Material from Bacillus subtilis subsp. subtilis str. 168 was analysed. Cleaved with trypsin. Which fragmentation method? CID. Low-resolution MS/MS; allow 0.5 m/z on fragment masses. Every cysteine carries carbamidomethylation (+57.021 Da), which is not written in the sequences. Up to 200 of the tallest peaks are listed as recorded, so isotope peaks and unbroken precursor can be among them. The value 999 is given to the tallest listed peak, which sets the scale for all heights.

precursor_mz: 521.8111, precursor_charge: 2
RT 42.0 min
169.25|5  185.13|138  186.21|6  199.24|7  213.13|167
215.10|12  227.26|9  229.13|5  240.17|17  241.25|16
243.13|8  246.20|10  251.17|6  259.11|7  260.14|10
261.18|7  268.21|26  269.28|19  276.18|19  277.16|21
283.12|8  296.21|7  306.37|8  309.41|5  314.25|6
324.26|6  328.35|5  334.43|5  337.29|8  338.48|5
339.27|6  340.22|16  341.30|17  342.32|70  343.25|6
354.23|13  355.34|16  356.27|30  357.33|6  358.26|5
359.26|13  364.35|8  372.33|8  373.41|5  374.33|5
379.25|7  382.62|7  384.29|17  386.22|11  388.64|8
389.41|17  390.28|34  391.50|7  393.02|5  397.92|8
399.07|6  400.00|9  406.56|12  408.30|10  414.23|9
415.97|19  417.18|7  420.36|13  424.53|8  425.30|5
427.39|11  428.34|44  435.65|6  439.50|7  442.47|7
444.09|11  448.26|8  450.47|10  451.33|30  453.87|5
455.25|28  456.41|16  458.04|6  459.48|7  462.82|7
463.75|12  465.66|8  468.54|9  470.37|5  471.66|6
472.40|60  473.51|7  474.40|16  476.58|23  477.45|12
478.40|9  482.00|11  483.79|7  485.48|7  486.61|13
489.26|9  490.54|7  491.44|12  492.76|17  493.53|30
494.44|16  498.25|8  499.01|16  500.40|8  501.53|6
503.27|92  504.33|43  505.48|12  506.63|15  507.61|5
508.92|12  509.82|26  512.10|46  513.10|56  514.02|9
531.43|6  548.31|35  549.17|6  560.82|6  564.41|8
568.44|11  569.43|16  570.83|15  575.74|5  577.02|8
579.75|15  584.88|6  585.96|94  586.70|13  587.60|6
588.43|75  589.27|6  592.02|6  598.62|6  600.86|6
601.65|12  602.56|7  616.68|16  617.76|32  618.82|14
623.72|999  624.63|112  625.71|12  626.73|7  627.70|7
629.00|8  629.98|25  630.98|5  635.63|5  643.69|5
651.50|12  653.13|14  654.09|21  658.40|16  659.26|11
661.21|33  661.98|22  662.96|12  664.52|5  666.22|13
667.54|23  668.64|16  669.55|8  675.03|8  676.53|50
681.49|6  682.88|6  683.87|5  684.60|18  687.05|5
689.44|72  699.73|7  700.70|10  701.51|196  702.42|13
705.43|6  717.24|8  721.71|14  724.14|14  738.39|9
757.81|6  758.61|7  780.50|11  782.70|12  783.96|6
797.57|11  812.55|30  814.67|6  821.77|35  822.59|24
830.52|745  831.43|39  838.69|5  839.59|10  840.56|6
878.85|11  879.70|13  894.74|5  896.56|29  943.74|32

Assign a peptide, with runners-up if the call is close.
VLELNDLVK
How sure: 99%

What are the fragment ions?
y5 = 588.43, y6 = 701.51, y7 = 830.52, y8 = 943.74, y8++ = 472.40, b2 = 213.13, b4 = 455.25, b8 = 896.56, y7-H2O = 812.55, b6-NH3 = 667.54, a2 = 185.13, y5 M+1 = 589.27, y6 M+1 = 702.42, y7 M+1 = 831.43